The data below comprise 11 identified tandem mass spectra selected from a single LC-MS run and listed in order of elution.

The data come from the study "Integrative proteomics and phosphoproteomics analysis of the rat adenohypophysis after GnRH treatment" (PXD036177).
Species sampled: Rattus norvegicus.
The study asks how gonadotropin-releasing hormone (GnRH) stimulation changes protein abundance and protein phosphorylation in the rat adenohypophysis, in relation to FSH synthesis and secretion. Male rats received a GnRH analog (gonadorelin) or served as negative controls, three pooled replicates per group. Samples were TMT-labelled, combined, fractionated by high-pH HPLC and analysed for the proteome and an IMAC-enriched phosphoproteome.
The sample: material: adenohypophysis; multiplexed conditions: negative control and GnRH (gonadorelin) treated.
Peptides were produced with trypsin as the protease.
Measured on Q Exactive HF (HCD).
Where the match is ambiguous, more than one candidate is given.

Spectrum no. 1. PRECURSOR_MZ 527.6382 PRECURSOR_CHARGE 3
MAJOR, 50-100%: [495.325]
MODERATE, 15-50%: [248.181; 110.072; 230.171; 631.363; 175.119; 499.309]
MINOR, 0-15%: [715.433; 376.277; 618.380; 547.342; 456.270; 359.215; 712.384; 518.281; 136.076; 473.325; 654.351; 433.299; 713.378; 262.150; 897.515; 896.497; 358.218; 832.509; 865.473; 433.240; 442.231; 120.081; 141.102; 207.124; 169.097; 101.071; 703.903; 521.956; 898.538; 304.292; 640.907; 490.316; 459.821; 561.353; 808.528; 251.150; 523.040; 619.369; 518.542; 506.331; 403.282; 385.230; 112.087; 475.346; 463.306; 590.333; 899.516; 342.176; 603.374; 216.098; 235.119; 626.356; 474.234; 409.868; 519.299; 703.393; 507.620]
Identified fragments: 110.072: Imm-H, 230.171: whole tag, 631.363: b4, 715.433: y6, 376.277: y1, 618.380: y5, 547.342: y4, 518.281: b3, 433.299: y2, 358.218: y6(2+), 865.473: b6, 433.240: b6(2+), 490.316: y3
Possible peptides: {"(tmt)-SNSLPHPAGGGK(tmt) picked at isotope +1": "99%"}
Mods: a TMT 6/10/11-plex tag on the N-terminus and a TMT 6/10/11-plex tag on K12
Share of listed intensity explained: 30%

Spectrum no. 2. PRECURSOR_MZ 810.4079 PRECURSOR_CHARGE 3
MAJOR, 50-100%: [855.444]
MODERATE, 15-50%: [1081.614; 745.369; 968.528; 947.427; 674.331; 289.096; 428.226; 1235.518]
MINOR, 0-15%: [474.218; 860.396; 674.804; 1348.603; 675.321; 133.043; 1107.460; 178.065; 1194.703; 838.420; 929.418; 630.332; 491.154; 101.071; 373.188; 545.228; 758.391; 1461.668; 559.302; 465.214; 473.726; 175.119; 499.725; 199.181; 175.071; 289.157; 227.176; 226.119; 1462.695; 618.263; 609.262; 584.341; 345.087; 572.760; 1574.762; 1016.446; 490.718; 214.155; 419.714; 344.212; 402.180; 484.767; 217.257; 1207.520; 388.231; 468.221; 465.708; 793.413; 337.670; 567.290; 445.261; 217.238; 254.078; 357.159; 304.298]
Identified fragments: 855.444: y7, 1081.614: y9, 745.369: b5, 968.528: y8, 947.427: b7, 674.331: b4, 289.096: int(C(cam)Q), 428.226: y7(2+), 1235.518: b9, 860.396: b6, 1348.603: b10, 133.043: Imm-C(cam), 1107.460: b8, 1194.703: y10, 838.420: y7-17, 929.418: b7-18, 630.332: y5, 491.154: int(N(deam)SC(cam)Q), 101.071: Imm-Q, 758.391: y6, 559.302: b3, 175.119: y1, 199.181: int(II-28), 227.176: int(II), 226.119: int(PQ), 1574.762: b12, 419.714: y7-17(2+), 344.212: b1, 402.180: int(C(cam)QI), 484.767: y8(2+), 1207.520: a9, 388.231: y3, 468.221: int(PQNQ), 567.290: int(PQNQV), 445.261: b2
Possible peptides: {"(tmt)-NTNDAN(deam)SC(cam)QIIIPQNQVNR": "99%"}
Mods: a TMT 6/10/11-plex tag on the N-terminus, deamidation on N6 and carbamidomethylation on C8
Error: +2.1 ppm
Share of listed intensity explained: 79%

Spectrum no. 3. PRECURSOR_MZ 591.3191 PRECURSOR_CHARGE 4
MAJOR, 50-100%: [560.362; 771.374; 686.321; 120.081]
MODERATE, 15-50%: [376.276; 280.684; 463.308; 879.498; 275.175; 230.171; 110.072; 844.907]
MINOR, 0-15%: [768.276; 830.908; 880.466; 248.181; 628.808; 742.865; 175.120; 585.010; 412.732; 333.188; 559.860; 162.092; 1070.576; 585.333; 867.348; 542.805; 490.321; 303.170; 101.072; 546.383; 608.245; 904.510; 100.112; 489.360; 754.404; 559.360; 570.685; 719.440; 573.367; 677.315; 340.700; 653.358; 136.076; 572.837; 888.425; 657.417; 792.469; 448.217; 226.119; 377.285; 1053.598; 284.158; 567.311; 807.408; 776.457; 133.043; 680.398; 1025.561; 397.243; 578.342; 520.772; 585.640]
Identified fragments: 560.362: y3, 771.374: b12(2+), 686.321: b10(2+), 120.081: Imm-F, 376.276: y1, 280.684: y3(2+), 463.308: y2, 230.171: whole tag, 110.072: Imm-H, 844.907: b13(2+), 628.808: b9(2+), 742.865: b11(2+), 412.732: b5(2+), 677.315: b10-18(2+), 520.772: b7(2+)
Possible peptides: {"(tmt)-RVHSDSETDDIGFIPSK(tmt) picked at isotope +1": "99%"}
Mods: a TMT 6/10/11-plex tag on the N-terminus and a TMT 6/10/11-plex tag on K17
Share of listed intensity explained: 58%

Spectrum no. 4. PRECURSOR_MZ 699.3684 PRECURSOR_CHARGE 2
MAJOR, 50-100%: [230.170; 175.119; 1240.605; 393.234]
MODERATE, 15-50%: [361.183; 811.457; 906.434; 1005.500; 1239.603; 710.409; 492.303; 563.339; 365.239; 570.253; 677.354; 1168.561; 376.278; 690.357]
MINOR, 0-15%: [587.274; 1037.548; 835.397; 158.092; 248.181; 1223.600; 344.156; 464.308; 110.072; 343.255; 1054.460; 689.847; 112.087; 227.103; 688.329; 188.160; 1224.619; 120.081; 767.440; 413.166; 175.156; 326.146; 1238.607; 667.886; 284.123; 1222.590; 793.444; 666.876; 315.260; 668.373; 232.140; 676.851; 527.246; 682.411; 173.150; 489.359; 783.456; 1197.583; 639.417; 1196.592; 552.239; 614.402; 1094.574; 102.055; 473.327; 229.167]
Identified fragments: 230.170: whole tag, 175.119: y1, 393.234: b1, 361.183: y3, 811.457: b5, 906.434: y8, 1005.500: y9, 710.409: b4, 492.303: b2, 563.339: b3, 365.239: a1, 570.253: y5-17, 690.357: prec-18(2+), 587.274: y5, 1037.548: b7, 835.397: y7, 158.092: y1-17, 344.156: y3-17, 464.308: a2, 112.087: Imm-R-17, 227.103: int(PE), 688.329: y6, 120.081: Imm-F, 413.166: int(PEGE), 284.123: int(PEG), 793.444: b5-18, 682.411: a4, 783.456: a5, 1094.574: b8, 102.055: Imm-E
Possible peptides: {"(tmt)-YVAFTPEGER": "99%"}
Mods: a TMT 6/10/11-plex tag on the N-terminus
Error: +2.3 ppm
Share of listed intensity explained: 67%
Specificity: one end was not made by the enzyme

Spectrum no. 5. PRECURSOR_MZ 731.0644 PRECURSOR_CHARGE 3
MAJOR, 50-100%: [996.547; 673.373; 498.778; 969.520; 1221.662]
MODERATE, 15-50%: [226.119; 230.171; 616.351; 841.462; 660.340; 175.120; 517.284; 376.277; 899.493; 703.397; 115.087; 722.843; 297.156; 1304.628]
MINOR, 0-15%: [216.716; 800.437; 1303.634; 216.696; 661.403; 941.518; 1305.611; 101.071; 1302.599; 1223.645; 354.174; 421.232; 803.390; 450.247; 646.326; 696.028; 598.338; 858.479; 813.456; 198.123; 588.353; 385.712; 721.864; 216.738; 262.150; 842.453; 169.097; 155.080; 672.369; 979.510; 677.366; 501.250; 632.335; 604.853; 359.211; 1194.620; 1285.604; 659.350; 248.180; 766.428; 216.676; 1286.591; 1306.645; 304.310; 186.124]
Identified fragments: 996.547: y9, 673.373: b5, 498.778: y9(2+), 969.520: b8, 1221.662: y11, 226.119: int(QP), 230.171: whole tag, 616.351: b4, 841.462: b7, 175.120: y1, 517.284: b3, 899.493: y8, 297.156: int(PAQ), 101.071: Imm-Q, 354.174: int(QPQ), 450.247: y8(2+), 598.338: b4-18, 198.123: int(QP-28), 588.353: a4, 262.150: y2, 169.097: int(PA), 155.080: int(GP), 979.510: y9-17, 501.250: y4-18, 632.335: y5, 359.211: b1, 1194.620: b10
Possible peptides: {"(tmt)-EASVGPAQPQPPAVIQESR picked at isotope +1": "99%"}
Mods: a TMT 6/10/11-plex tag on the N-terminus
Share of listed intensity explained: 64%

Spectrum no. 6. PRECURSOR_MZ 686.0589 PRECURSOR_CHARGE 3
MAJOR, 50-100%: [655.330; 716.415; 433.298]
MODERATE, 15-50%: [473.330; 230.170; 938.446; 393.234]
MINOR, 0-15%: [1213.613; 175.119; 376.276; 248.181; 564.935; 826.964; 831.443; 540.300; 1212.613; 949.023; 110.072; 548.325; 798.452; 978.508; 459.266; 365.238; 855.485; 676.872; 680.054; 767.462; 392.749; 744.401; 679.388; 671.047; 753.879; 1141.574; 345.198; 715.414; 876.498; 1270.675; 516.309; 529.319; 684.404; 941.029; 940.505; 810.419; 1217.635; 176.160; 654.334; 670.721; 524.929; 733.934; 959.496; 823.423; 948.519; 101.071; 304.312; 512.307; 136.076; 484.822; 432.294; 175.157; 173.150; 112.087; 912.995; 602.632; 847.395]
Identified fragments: 230.170: whole tag, 175.119: y1, 826.964: b14(2+), 798.452: b13(2+), 459.266: y4, 855.485: y16(2+), 767.462: b5-17, 392.749: b5(2+), 744.401: y7, 679.388: prec-18(3+), 345.198: b1, 876.498: b15(2+), 1270.675: y12, 529.319: b3, 684.404: b11(2+), 733.934: b12(2+), 959.496: y9, 101.071: Imm-Q, 112.087: Imm-R-17
Possible peptides: {"(tmt)-DALVRPLTSQGVEGVQR picked at isotope +2": "90%"}
Mods: a TMT 6/10/11-plex tag on the N-terminus
Share of listed intensity explained: 18%

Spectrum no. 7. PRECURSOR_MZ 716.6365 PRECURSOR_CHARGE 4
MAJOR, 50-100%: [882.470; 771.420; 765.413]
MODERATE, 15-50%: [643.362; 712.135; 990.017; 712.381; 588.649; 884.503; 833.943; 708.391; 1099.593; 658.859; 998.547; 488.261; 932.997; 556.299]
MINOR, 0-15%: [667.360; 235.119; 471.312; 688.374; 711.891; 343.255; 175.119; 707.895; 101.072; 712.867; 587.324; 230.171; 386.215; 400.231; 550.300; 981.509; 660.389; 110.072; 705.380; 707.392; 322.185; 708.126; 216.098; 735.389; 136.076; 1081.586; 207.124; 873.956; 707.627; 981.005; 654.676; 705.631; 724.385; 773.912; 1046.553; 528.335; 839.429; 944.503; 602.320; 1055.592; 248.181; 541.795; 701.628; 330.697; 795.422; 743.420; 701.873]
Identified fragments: 882.470: y14(2+), 771.420: b5, 765.413: y12(2+), 643.362: b4, 712.135: prec-17(4+), 990.017: y16(2+), 712.381: prec-17(4+)+i, 588.649: y14(3+), 884.503: b6, 833.943: y13(2+), 708.391: y11(2+), 1099.593: b8, 658.859: y10(2+), 998.547: b7, 488.261: y7(2+), 932.997: y15(2+), 556.299: y13(3+), 667.360: b10(2+), 235.119: int(PH), 471.312: b2, 711.891: prec-18(4+), 343.255: b1, 175.119: y1, 101.072: Imm-Q, 230.171: whole tag, 400.231: y3, 981.509: y16-18(2+)+i, 110.072: Imm-H, 216.098: int(NT), 136.076: Imm-Y, 1081.586: b8-18, 207.124: int(PH-28), 873.956: y14-17(2+), 981.005: y16-18(2+), 724.385: b11(2+), 773.912: b12(2+), 1046.553: y17(2+), 528.335: b3, 944.503: b15(2+), 602.320: y9(2+), 795.422: y6-17
Possible peptides: {"(tmt)-LQGDQINTPHNVLVEYQQRPQR picked at isotope +1": "99%"}
Mods: a TMT 6/10/11-plex tag on the N-terminus
Share of listed intensity explained: 83%

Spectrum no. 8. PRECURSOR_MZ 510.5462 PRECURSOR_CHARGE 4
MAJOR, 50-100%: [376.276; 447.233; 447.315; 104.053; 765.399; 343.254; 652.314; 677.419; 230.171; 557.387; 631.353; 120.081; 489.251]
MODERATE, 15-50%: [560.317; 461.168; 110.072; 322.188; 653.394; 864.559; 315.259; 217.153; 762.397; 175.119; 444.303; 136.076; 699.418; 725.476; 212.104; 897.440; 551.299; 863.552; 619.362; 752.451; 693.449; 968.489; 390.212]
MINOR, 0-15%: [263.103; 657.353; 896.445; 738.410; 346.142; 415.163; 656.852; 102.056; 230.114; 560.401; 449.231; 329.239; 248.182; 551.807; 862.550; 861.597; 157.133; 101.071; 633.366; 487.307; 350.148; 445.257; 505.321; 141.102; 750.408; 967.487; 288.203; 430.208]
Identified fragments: 376.276: y1, 343.254: b1, 230.171: whole tag, 557.387: b3, 110.072: Imm-H, 315.259: a1, 444.303: b2, 136.076: Imm-Y, 725.476: b5, 551.299: y8(2+), 752.451: y5, 657.353: y10(2+)+i, 656.852: y10(2+), 350.148: int(PDH), 445.257: y6(2+)
Possible peptides: {"(tmt)-ITLPAPNPDHVGGYK(tmt) picked at isotope +2": "99%"}
Mods: a TMT 6/10/11-plex tag on the N-terminus and a TMT 6/10/11-plex tag on K15
Share of listed intensity explained: 28%

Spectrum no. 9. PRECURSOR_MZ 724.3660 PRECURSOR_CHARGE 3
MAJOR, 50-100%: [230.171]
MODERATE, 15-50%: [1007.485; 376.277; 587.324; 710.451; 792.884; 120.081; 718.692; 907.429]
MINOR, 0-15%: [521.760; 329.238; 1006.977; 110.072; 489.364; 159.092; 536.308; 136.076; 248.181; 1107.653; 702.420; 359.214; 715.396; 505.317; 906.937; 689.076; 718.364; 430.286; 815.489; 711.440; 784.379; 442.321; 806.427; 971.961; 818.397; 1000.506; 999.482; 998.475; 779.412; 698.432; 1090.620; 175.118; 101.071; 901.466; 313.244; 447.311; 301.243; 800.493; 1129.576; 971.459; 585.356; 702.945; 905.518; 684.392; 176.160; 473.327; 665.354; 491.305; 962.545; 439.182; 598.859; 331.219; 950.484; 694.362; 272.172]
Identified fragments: 230.171: whole tag, 376.277: y1, 587.324: b3, 792.884: y10(2+), 718.692: prec-17(3+), 521.760: y6(2+), 159.092: Imm-W, 536.308: y2, 359.214: b1, 906.937: y12(2+), 718.364: prec-18(3+), 784.379: y10-17(2+), 101.071: Imm-Q, 901.466: b5, 1129.576: b7, 331.219: a1
Possible peptides: {"(tmt)-ELDQWVEQLNEC(cam)K(tmt) plus a sodium ion in place of a proton (+21.982 Da), site not determined": "90%"}

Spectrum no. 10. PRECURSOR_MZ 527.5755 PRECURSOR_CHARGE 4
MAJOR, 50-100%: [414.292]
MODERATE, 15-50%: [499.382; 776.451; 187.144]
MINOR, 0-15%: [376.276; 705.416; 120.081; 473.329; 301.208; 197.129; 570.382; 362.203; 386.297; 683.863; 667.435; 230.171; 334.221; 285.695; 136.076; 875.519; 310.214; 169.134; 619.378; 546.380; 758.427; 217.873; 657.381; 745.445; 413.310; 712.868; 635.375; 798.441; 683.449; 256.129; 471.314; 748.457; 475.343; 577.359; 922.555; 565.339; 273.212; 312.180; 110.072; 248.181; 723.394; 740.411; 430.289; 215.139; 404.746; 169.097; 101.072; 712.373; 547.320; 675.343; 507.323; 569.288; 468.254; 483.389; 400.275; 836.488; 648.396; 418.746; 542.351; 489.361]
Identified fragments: 776.451: b6, 376.276: y1, 705.416: b5, 120.081: Imm-F, 473.329: y2, 570.382: y3, 667.435: y4, 230.171: whole tag, 334.221: y4(2+), 285.695: y3(2+), 875.519: b7, 310.214: int(PVL), 256.129: int(PAS), 748.457: a6, 577.359: b3, 922.555: y7, 565.339: int(PVLPAS), 430.289: b2, 404.746: y6-17(2+), 648.396: b4
Possible peptides: {"(tmt)-TVFAGAVPVLPASPPPK(tmt) picked at isotope +1": "99%"}
Mods: a TMT 6/10/11-plex tag on the N-terminus and a TMT 6/10/11-plex tag on K17
Share of listed intensity explained: 32%

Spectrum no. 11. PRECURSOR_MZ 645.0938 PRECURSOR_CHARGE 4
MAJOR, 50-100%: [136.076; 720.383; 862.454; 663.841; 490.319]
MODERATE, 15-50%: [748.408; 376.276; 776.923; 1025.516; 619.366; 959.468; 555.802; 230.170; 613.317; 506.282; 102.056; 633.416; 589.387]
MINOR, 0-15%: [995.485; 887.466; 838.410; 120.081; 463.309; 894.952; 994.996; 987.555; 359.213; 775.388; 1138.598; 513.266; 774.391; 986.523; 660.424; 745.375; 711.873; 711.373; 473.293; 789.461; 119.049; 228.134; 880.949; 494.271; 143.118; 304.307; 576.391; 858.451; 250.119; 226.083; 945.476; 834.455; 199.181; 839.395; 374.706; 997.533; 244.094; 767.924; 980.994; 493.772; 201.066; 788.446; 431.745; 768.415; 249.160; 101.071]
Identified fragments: 136.076: Imm-Y, 720.383: y11(2+), 862.454: b5, 663.841: y10(2+), 490.319: y2, 748.408: b4, 376.276: y1, 776.923: y12(2+), 1025.516: b6, 619.366: b3, 230.170: whole tag, 613.317: y9(2+), 506.282: b2, 102.056: Imm-E, 589.387: y3, 120.081: Imm-F, 359.213: b1, 1138.598: b7, 660.424: y4, 711.873: y11-17(2+), 711.373: y11-18(2+), 473.293: y2-17, 789.461: y5, 858.451: y13(2+), 226.083: int(EN-18), 834.455: a5, 244.094: int(EN), 767.924: y12-18(2+), 768.415: y12-17(2+)
Possible peptides: {"(tmt)-EFLENYLLTDEGLEAVNK(tmt) + a sodium ion in place of a proton (+21.982 Da) (site open)": "90%"}